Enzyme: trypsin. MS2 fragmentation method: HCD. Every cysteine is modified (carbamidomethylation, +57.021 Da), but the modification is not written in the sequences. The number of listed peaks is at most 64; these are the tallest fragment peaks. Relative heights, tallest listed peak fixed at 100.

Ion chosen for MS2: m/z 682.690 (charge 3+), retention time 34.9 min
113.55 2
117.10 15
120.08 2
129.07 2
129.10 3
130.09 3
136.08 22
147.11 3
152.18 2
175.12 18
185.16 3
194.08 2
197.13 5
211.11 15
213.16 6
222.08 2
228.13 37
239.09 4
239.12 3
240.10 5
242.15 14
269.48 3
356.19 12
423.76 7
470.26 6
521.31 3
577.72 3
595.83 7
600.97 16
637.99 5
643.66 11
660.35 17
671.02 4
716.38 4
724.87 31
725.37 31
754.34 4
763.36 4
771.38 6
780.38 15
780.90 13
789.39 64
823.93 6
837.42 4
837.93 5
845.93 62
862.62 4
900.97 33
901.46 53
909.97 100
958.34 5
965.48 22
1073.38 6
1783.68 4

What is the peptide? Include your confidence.
VQQLEEENTELRTTVTR, confident

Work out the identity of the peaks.
y1 = 175.12 | y7 2+ = 423.76 | y10 2+ = 595.83 | y11 2+ = 660.35 | y12 2+ = 724.87 | y13 2+ = 789.39 | y14 2+ = 845.93 | y15 2+ = 909.97 | b2 = 228.13 | b3 = 356.19 | y13-H2O 2+ = 780.38 | y14-NH3 2+ = 837.42 | y15-H2O 2+ = 900.97 | y15-NH3 2+ = 901.46 | y16-NH3 2+ = 965.48 | b2-NH3 = 211.11 | internal QL = 242.15 | y12 2+ M+1 = 725.37

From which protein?
Rab11 family-interacting protein 4 (RAB11FIP4, Q86YS3), residues 426 to 442.

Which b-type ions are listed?
b2 and b3.

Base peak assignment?
The peak at m/z 909.97 comes from y15 2+, that is, the last 15 residues (QLEEENTELRTTVTR), charge 2+.

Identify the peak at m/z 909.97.
The identity of the m/z 909.97 peak is y15 2+: the last 15 residues (QLEEENTELRTTVTR), charge 2+.